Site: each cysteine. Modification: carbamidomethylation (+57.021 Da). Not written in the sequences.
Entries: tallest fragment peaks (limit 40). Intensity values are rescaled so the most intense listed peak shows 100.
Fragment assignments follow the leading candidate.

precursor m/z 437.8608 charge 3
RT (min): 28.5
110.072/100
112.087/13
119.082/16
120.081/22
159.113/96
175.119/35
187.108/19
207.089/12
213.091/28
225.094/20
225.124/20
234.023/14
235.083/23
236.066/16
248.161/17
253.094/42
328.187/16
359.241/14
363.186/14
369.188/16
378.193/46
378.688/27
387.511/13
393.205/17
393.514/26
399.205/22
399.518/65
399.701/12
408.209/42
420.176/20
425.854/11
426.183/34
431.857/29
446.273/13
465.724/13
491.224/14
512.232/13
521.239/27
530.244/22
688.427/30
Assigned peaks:
110.072	H immonium
112.087	R-NH3 immonium
120.081	F immonium
175.119	y1
235.083	b2-H2O
253.094	b2
359.241	y3
399.518	y10 3+
431.857	precursor-H2O 3+
446.273	y4
465.724	y8 2+
521.239	y9-H2O 2+
530.244	y9 2+
Possible peptides:
  DHEDFLASLAR with a calcium ion in place of two protons (+37.947 Da) (unlocalised)	0.90
Neutral mass: 1310.561 Da

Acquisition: Digested with trypsin. Peptides were fragmented with HCD and the spectra were recorded on Q Exactive HF.